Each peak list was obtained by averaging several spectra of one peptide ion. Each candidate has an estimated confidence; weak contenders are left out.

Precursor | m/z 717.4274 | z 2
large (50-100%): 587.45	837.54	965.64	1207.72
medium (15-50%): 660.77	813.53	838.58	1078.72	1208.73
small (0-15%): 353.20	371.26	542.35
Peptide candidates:
1. IIELQHLVEALR (99%)
Modified residues: none
Chemical formula: C65H112N18O18
Calculated mass: 1432.8402 Da
Order taken from the database: H6-L7, V8-R12
Ion assignments:
587.45,y5
837.54,y7
965.64,y8
1078.72,y9
1207.72,y10
660.77,y11^2+
838.58,y7 M+1
1208.73,y10 M+1

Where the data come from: Sample: Zea mays. Peptides were fragmented with HCD. Fragment m/z values are accurate only to about 0.5.